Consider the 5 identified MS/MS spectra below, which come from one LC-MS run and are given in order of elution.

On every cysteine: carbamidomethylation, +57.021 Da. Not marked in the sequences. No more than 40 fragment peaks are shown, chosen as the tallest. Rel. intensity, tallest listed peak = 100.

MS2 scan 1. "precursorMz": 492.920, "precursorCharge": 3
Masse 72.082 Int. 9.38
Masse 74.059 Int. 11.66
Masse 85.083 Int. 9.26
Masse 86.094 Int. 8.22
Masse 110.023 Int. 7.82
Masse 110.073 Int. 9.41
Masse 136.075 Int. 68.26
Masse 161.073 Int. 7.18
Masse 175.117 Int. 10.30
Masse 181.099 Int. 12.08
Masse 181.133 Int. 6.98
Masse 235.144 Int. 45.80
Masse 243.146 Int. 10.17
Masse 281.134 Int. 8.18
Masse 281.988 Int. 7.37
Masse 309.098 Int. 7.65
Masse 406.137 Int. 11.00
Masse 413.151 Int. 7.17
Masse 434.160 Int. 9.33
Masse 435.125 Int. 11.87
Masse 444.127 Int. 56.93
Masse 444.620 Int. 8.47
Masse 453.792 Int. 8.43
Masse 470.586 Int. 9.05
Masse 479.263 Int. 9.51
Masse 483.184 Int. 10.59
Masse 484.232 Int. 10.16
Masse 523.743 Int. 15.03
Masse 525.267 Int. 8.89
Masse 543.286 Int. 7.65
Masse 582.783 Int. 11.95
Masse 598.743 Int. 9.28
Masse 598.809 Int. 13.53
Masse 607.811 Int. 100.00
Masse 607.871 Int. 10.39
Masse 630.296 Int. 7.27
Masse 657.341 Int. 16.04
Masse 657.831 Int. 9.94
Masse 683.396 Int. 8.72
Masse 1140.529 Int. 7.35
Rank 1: YVESDRPSGPTLR (confidence 90%)
Modified residues: none
Formula: C63H101N19O22
Calculated mass: 1475.7369 Da
Share of listed intensity explained: 47%
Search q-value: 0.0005
Protein's organism: Haloferax mediterranei
Neutral mass: 1475.738 Da
Residues whose order the peaks leave open: S4-L12
Fragment ions:
Masse 72.082 Int. 9.38 "Imm-V"
Masse 74.059 Int. 11.66 "Imm-T"
Masse 85.083 Int. 9.26 "unassigned"
Masse 86.094 Int. 8.22 "Imm-L/I"
Masse 110.023 Int. 7.82 "unassigned"
Masse 110.073 Int. 9.41 "unassigned"
Masse 136.075 Int. 68.26 "Imm-Y"
Masse 161.073 Int. 7.18 "unassigned"
Masse 175.117 Int. 10.30 "y1"
Masse 181.099 Int. 12.08 "unassigned"
Masse 181.133 Int. 6.98 "unassigned"
Masse 235.144 Int. 45.80 "a2"
Masse 243.146 Int. 10.17 "unassigned"
Masse 281.134 Int. 8.18 "unassigned"
Masse 281.988 Int. 7.37 "unassigned"
Masse 309.098 Int. 7.65 "unassigned"
Masse 406.137 Int. 11.00 "unassigned"
Masse 413.151 Int. 7.17 "unassigned"
Masse 434.160 Int. 9.33 "unassigned"
Masse 435.125 Int. 11.87 "unassigned"
Masse 444.127 Int. 56.93 "unassigned"
Masse 444.620 Int. 8.47 "unassigned"
Masse 453.792 Int. 8.43 "unassigned"
Masse 470.586 Int. 9.05 "unassigned"
Masse 479.263 Int. 9.51 "unassigned"
Masse 483.184 Int. 10.59 "unassigned"
Masse 484.232 Int. 10.16 "unassigned"
Masse 523.743 Int. 15.03 "unassigned"
Masse 525.267 Int. 8.89 "unassigned"
Masse 543.286 Int. 7.65 "y10++"
Masse 582.783 Int. 11.95 "unassigned"
Masse 598.743 Int. 9.28 "unassigned"
Masse 598.809 Int. 13.53 "y11-H2O++"
Masse 607.811 Int. 100.00 "y11++"
Masse 607.871 Int. 10.39 "unassigned"
Masse 630.296 Int. 7.27 "unassigned"
Masse 657.341 Int. 16.04 "y12++"
Masse 657.831 Int. 9.94 "unassigned"
Masse 683.396 Int. 8.72 "unassigned"
Masse 1140.529 Int. 7.35 "unassigned"

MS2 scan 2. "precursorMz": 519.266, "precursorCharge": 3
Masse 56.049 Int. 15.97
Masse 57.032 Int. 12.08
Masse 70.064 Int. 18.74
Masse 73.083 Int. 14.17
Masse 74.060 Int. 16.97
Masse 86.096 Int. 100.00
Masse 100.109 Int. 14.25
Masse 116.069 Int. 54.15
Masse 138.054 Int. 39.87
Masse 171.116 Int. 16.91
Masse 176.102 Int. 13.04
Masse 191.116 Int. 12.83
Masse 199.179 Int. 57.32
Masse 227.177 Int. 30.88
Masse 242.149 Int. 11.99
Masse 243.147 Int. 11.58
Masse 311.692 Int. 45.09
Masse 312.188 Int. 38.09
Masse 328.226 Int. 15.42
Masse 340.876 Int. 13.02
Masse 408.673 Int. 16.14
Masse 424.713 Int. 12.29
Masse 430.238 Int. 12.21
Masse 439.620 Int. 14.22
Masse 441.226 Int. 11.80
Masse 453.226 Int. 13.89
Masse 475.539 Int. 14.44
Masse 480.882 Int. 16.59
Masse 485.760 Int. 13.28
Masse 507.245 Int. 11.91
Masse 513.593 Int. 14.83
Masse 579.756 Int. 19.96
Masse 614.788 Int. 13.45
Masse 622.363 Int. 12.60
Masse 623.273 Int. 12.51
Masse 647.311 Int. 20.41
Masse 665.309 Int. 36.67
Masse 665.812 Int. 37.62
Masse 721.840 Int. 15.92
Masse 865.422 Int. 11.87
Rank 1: ILTAM[Oxidation]ESGDPHQLK (confidence 90%)
Modified residues: oxidation on M5
Formula: C66H110N18O23S
Calculated mass: 1554.7712 Da
Share of listed intensity explained: 50%
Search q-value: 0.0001
Neutral mass: 1554.776 Da
Residues whose order the peaks leave open: A4-E6, S7-D9, P10-L13
Fragment ions:
Masse 56.049 Int. 15.97 "unassigned"
Masse 57.032 Int. 12.08 "unassigned"
Masse 70.064 Int. 18.74 "Imm-P"
Masse 73.083 Int. 14.17 "unassigned"
Masse 74.060 Int. 16.97 "y1++"
Masse 86.096 Int. 100.00 "Imm-L/I"
Masse 100.109 Int. 14.25 "unassigned"
Masse 116.069 Int. 54.15 "unassigned"
Masse 138.054 Int. 39.87 "unassigned"
Masse 171.116 Int. 16.91 "unassigned"
Masse 176.102 Int. 13.04 "unassigned"
Masse 191.116 Int. 12.83 "unassigned"
Masse 199.179 Int. 57.32 "a2"
Masse 227.177 Int. 30.88 "b2"
Masse 242.149 Int. 11.99 "internal-QL"
Masse 243.147 Int. 11.58 "unassigned"
Masse 311.692 Int. 45.09 "y5++"
Masse 312.188 Int. 38.09 "unassigned"
Masse 328.226 Int. 15.42 "b3"
Masse 340.876 Int. 13.02 "unassigned"
Masse 408.673 Int. 16.14 "unassigned"
Masse 424.713 Int. 12.29 "unassigned"
Masse 430.238 Int. 12.21 "unassigned"
Masse 439.620 Int. 14.22 "unassigned"
Masse 441.226 Int. 11.80 "y8++"
Masse 453.226 Int. 13.89 "unassigned"
Masse 475.539 Int. 14.44 "unassigned"
Masse 480.882 Int. 16.59 "unassigned"
Masse 485.760 Int. 13.28 "unassigned"
Masse 507.245 Int. 11.91 "unassigned"
Masse 513.593 Int. 14.83 "p-NH3+++"
Masse 579.756 Int. 19.96 "unassigned"
Masse 614.788 Int. 13.45 "y11++"
Masse 622.363 Int. 12.60 "y5"
Masse 623.273 Int. 12.51 "unassigned"
Masse 647.311 Int. 20.41 "unassigned"
Masse 665.309 Int. 36.67 "y12++"
Masse 665.812 Int. 37.62 "y12++ M+1"
Masse 721.840 Int. 15.92 "y13++"
Masse 865.422 Int. 11.87 "unassigned"

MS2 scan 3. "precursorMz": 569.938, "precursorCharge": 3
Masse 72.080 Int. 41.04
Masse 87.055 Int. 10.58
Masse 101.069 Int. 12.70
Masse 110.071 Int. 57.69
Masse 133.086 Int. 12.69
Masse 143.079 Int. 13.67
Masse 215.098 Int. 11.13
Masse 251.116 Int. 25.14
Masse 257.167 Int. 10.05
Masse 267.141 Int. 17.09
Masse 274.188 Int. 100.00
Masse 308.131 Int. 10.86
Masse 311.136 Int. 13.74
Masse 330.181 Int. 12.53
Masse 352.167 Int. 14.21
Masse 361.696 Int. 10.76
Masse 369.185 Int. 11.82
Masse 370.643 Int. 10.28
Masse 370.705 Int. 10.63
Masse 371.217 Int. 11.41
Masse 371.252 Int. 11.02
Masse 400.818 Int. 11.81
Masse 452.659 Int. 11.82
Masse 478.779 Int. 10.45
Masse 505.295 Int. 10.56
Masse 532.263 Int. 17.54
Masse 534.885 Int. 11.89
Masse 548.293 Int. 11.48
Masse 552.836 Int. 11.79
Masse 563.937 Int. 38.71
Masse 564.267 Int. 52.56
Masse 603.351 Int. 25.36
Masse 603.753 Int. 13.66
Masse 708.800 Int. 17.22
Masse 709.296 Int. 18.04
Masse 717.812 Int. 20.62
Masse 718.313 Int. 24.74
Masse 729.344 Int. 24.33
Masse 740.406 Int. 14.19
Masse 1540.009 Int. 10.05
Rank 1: [Acetyl]-AHTDSEDAVHTLDVR (confidence 90%)
Modified residues: acetylation on the N-terminus
Formula: C70H110N22O28
Calculated mass: 1706.7860 Da
Share of listed intensity explained: 65%
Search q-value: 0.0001
Protein's organism: Haloferax mediterranei
Neutral mass: 1706.792 Da
Residues whose order the peaks leave open: A1-H2, D4-V9, L12-D13, V14-R15
Fragment ions:
Masse 72.080 Int. 41.04 "Imm-V"
Masse 87.055 Int. 10.58 "unassigned"
Masse 101.069 Int. 12.70 "unassigned"
Masse 110.071 Int. 57.69 "Imm-H"
Masse 133.086 Int. 12.69 "unassigned"
Masse 143.079 Int. 13.67 "unassigned"
Masse 215.098 Int. 11.13 "unassigned"
Masse 251.116 Int. 25.14 "b2"
Masse 257.167 Int. 10.05 "unassigned"
Masse 267.141 Int. 17.09 "unassigned"
Masse 274.188 Int. 100.00 "y2"
Masse 308.131 Int. 10.86 "unassigned"
Masse 311.136 Int. 13.74 "unassigned"
Masse 330.181 Int. 12.53 "unassigned"
Masse 352.167 Int. 14.21 "b3"
Masse 361.696 Int. 10.76 "y6-H2O++"
Masse 369.185 Int. 11.82 "unassigned"
Masse 370.643 Int. 10.28 "unassigned"
Masse 370.705 Int. 10.63 "y6++"
Masse 371.217 Int. 11.41 "unassigned"
Masse 371.252 Int. 11.02 "unassigned"
Masse 400.818 Int. 11.81 "unassigned"
Masse 452.659 Int. 11.82 "unassigned"
Masse 478.779 Int. 10.45 "unassigned"
Masse 505.295 Int. 10.56 "unassigned"
Masse 532.263 Int. 17.54 "unassigned"
Masse 534.885 Int. 11.89 "unassigned"
Masse 548.293 Int. 11.48 "unassigned"
Masse 552.836 Int. 11.79 "unassigned"
Masse 563.937 Int. 38.71 "p-H2O+++"
Masse 564.267 Int. 52.56 "p-NH3+++"
Masse 603.351 Int. 25.36 "y5"
Masse 603.753 Int. 13.66 "b11++"
Masse 708.800 Int. 17.22 "b13-H2O++"
Masse 709.296 Int. 18.04 "b13-H2O++ M+1"
Masse 717.812 Int. 20.62 "b13++"
Masse 718.313 Int. 24.74 "b13++ M+1"
Masse 729.344 Int. 24.33 "y13++"
Masse 740.406 Int. 14.19 "y6"
Masse 1540.009 Int. 10.05 "unassigned"

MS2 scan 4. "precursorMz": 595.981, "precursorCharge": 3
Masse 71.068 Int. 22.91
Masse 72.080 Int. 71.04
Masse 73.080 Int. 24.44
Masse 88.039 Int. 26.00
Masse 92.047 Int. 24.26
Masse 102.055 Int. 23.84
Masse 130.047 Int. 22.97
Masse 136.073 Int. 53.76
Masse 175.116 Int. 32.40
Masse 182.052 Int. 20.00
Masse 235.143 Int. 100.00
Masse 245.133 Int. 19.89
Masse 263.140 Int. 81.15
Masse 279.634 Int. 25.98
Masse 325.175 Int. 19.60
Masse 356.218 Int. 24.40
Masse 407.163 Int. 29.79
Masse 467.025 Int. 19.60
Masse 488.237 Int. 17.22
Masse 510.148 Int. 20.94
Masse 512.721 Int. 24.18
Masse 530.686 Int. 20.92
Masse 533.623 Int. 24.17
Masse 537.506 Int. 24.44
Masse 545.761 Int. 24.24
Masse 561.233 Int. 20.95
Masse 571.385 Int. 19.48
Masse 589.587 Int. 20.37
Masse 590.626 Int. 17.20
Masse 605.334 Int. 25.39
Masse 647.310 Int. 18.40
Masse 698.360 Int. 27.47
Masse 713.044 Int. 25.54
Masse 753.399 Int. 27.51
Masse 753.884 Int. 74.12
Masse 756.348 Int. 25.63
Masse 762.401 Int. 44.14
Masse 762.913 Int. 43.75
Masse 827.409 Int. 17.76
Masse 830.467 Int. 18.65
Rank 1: YVQEGHIESGDVIAIR (confidence 90%)
Modified residues: none
Formula: C78H124N22O26
Calculated mass: 1784.9057 Da
Share of listed intensity explained: 54%
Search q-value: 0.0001
Protein's organism: Haloferax mediterranei
Neutral mass: 1784.921 Da
Residues whose order the peaks leave open: Y1-V2, E4-G5, H6-I7, S9-D11, V12-I15
Fragment ions:
Masse 71.068 Int. 22.91 "unassigned"
Masse 72.080 Int. 71.04 "Imm-V"
Masse 73.080 Int. 24.44 "unassigned"
Masse 88.039 Int. 26.00 "Imm-D"
Masse 92.047 Int. 24.26 "unassigned"
Masse 102.055 Int. 23.84 "Imm-E"
Masse 130.047 Int. 22.97 "unassigned"
Masse 136.073 Int. 53.76 "Imm-Y"
Masse 175.116 Int. 32.40 "y1"
Masse 182.052 Int. 20.00 "unassigned"
Masse 235.143 Int. 100.00 "a2"
Masse 245.133 Int. 19.89 "b2-H2O"
Masse 263.140 Int. 81.15 "b2"
Masse 279.634 Int. 25.98 "unassigned"
Masse 325.175 Int. 19.60 "unassigned"
Masse 356.218 Int. 24.40 "unassigned"
Masse 407.163 Int. 29.79 "unassigned"
Masse 467.025 Int. 19.60 "unassigned"
Masse 488.237 Int. 17.22 "unassigned"
Masse 510.148 Int. 20.94 "unassigned"
Masse 512.721 Int. 24.18 "unassigned"
Masse 530.686 Int. 20.92 "unassigned"
Masse 533.623 Int. 24.17 "unassigned"
Masse 537.506 Int. 24.44 "unassigned"
Masse 545.761 Int. 24.24 "unassigned"
Masse 561.233 Int. 20.95 "unassigned"
Masse 571.385 Int. 19.48 "y5"
Masse 589.587 Int. 20.37 "unassigned"
Masse 590.626 Int. 17.20 "unassigned"
Masse 605.334 Int. 25.39 "y11++"
Masse 647.310 Int. 18.40 "unassigned"
Masse 698.360 Int. 27.47 "y13++"
Masse 713.044 Int. 25.54 "unassigned"
Masse 753.399 Int. 27.51 "y14-H2O++"
Masse 753.884 Int. 74.12 "y14-NH3++"
Masse 756.348 Int. 25.63 "unassigned"
Masse 762.401 Int. 44.14 "y14++"
Masse 762.913 Int. 43.75 "unassigned"
Masse 827.409 Int. 17.76 "b7"
Masse 830.467 Int. 18.65 "y8"

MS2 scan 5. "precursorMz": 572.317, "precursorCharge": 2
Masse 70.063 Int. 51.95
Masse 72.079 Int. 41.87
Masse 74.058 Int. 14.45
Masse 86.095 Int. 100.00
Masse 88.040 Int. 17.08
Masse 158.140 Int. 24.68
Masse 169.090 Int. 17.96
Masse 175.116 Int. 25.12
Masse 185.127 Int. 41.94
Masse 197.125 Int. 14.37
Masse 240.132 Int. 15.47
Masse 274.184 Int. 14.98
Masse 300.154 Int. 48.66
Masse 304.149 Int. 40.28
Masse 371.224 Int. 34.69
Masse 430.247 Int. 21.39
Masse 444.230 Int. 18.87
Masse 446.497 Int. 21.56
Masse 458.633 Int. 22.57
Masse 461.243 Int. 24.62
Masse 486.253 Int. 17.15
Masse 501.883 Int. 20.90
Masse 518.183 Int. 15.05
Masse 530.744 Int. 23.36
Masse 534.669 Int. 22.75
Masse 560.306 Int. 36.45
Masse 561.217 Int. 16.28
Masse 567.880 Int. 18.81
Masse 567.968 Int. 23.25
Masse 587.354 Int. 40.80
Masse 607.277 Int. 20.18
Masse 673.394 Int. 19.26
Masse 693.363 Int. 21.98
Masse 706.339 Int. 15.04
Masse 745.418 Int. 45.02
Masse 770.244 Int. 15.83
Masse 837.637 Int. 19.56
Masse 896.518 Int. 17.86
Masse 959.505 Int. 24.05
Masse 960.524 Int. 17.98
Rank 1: LADVSAAEVLR (confidence 90%)
Modified residues: none
Formula: C49H86N14O17
Calculated mass: 1142.6295 Da
Share of listed intensity explained: 38%
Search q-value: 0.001
Protein's organism: Haloferax mediterranei
Neutral mass: 1142.619 Da
Residues whose order the peaks leave open: L1-A2, A7-L10
Fragment ions:
Masse 70.063 Int. 51.95 "unassigned"
Masse 72.079 Int. 41.87 "Imm-V"
Masse 74.058 Int. 14.45 "unassigned"
Masse 86.095 Int. 100.00 "Imm-L/I"
Masse 88.040 Int. 17.08 "Imm-D"
Masse 158.140 Int. 24.68 "unassigned"
Masse 169.090 Int. 17.96 "unassigned"
Masse 175.116 Int. 25.12 "y1"
Masse 185.127 Int. 41.94 "b2"
Masse 197.125 Int. 14.37 "unassigned"
Masse 240.132 Int. 15.47 "unassigned"
Masse 274.184 Int. 14.98 "unassigned"
Masse 300.154 Int. 48.66 "b3"
Masse 304.149 Int. 40.28 "unassigned"
Masse 371.224 Int. 34.69 "unassigned"
Masse 430.247 Int. 21.39 "unassigned"
Masse 444.230 Int. 18.87 "unassigned"
Masse 446.497 Int. 21.56 "unassigned"
Masse 458.633 Int. 22.57 "unassigned"
Masse 461.243 Int. 24.62 "unassigned"
Masse 486.253 Int. 17.15 "b5"
Masse 501.883 Int. 20.90 "unassigned"
Masse 518.183 Int. 15.05 "unassigned"
Masse 530.744 Int. 23.36 "unassigned"
Masse 534.669 Int. 22.75 "unassigned"
Masse 560.306 Int. 36.45 "unassigned"
Masse 561.217 Int. 16.28 "unassigned"
Masse 567.880 Int. 18.81 "unassigned"
Masse 567.968 Int. 23.25 "unassigned"
Masse 587.354 Int. 40.80 "y5"
Masse 607.277 Int. 20.18 "unassigned"
Masse 673.394 Int. 19.26 "unassigned"
Masse 693.363 Int. 21.98 "unassigned"
Masse 706.339 Int. 15.04 "unassigned"
Masse 745.418 Int. 45.02 "y7"
Masse 770.244 Int. 15.83 "unassigned"
Masse 837.637 Int. 19.56 "unassigned"
Masse 896.518 Int. 17.86 "unassigned"
Masse 959.505 Int. 24.05 "y9"
Masse 960.524 Int. 17.98 "unassigned"

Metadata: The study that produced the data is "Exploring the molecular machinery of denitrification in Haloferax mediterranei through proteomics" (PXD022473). The material is from Haloferax mediterranei ATCC 33500. Conditions of this sample: strain: R-4 (ATCC 33500); material: membrane fraction (detergent micelles); genotype: wild type; treatment: anaerobic with 50 mM nitrate (denitrifying); time: 6 days anaerobic incubation; medium: 20% salt water with 0.5% yeast extract; extract: Triton X-100 solubilised membrane proteins; method: reversed-phase peptide LC, positive ESI QTOF, Auto MS/MS. The enzyme used for digestion was trypsin. Fragmented by CID.